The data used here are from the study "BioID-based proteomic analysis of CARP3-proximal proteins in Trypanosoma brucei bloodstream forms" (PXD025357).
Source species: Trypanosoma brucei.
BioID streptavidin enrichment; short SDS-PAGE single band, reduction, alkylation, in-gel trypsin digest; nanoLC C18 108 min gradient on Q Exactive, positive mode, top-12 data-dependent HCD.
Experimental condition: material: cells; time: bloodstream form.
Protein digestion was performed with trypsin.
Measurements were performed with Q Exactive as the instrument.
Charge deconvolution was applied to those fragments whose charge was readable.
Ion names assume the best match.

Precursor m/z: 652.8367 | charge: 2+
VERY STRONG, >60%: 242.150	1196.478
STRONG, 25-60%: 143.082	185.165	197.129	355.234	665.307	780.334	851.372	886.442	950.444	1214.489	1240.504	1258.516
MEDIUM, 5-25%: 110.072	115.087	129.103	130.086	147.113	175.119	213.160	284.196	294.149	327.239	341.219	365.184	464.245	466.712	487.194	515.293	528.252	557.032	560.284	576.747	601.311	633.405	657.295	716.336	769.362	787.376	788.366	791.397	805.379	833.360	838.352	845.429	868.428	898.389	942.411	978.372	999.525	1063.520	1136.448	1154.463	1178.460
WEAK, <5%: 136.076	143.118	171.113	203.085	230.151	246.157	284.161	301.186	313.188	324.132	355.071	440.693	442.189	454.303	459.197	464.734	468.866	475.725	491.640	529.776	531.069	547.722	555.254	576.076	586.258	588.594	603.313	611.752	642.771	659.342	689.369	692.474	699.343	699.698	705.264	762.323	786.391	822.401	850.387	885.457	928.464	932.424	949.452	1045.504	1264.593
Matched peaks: 147.113: y1 +K; 294.149: y2 +M(ox); 365.184: y3 +A; 528.252: y4 +Y; 665.307: y5 +H; 780.334: y6 +N(deam); 851.372: y7 +A; 950.444: y8 +V; 475.725: y8 2+; 1063.520: y9 +I; 143.082: b2 +AA; 242.150: b3 +V; 355.234: b4 +I; 454.303: b5 +V; 129.103: y1-H2O; 130.086: y1-NH3; 230.151: y2-CH4SO; 301.186: y3-CH4SO; 601.311: y5-CH4SO; 716.336: y6-CH4SO; 787.376: y7-CH4SO; 886.442: y8-CH4SO; 999.525: y9-CH4SO; 115.087: a2; 327.239: a4; 284.196: int(AVI); 324.132: int(AN(deam)H); 487.194: int(AN(deam)HY); 110.072: immonium H; 136.076: immonium Y
Assignment: AAVIVAN(deam)HYAM(ox)K
Reliability: firm, 99%
PTMs: deamidation on N7 and oxidation on M11; Molecular formula: C58H93N15O17S; Mass error: -0.5 ppm; Bonds covered: 10 of 11; Neutral mass: 1303.659 Da